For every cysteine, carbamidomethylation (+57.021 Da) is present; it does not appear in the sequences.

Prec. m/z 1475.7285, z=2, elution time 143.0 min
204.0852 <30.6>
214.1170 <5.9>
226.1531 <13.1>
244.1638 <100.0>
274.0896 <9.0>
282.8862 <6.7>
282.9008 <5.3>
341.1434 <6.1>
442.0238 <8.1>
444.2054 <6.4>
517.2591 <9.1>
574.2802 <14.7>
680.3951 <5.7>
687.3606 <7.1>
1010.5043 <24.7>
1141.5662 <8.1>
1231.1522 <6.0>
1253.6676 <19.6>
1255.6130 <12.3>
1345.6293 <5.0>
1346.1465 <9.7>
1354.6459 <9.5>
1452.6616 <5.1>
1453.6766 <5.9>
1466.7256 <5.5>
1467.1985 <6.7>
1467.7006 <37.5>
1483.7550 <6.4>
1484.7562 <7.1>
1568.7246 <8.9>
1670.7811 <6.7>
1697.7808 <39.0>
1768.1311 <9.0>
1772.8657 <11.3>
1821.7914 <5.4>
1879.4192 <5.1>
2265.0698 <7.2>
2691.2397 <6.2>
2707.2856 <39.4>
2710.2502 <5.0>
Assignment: NVFSFYLNRNPDTEPGGELLLGGTDPK - 0.90
Theoretical neutral mass: 2949.4509 Da; Precursor mass error: -2.8 ppm; Intensity explained: 63%; Cleavages seen: 9 of 26; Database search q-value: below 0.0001; Measured neutral mass: 2949.442 Da
Annotation:
204.0852 <30.6> <none>
214.1170 <5.9> <b2>
226.1531 <13.1> <y2-H2O>
244.1638 <100.0> <y2>
274.0896 <9.0> <none>
282.8862 <6.7> <none>
282.9008 <5.3> <none>
341.1434 <6.1> <EPGG internal>
442.0238 <8.1> <none>
444.2054 <6.4> <none>
517.2591 <9.1> <y5>
574.2802 <14.7> <y6>
680.3951 <5.7> <none>
687.3606 <7.1> <y7>
1010.5043 <24.7> <none>
1141.5662 <8.1> <b9>
1231.1522 <6.0> <none>
1253.6676 <19.6> <y13>
1255.6130 <12.3> <b10>
1345.6293 <5.0> <b25-NH3²⁺>
1346.1465 <9.7> <none>
1354.6459 <9.5> <none>
1452.6616 <5.1> <none>
1453.6766 <5.9> <none>
1466.7256 <5.5> <precursor-H2O²⁺>
1467.1985 <6.7> <precursor-NH3²⁺>
1467.7006 <37.5> <b12>
1483.7550 <6.4> <y15>
1484.7562 <7.1> <y15 M+1>
1568.7246 <8.9> <none>
1670.7811 <6.7> <none>
1697.7808 <39.0> <b14>
1768.1311 <9.0> <none>
1772.8657 <11.3> <none>
1821.7914 <5.4> <none>
1879.4192 <5.1> <none>
2265.0698 <7.2> <none>
2691.2397 <6.2> <none>
2707.2856 <39.4> <b25>
2710.2502 <5.0> <none>

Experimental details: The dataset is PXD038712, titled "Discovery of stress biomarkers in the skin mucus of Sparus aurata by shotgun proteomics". The sample was taken from Sparus aurata. Experimental condition: material: skin mucus; treatment: hypoxia. Digestion was done with trypsin. MS/MS acquired on Q Exactive.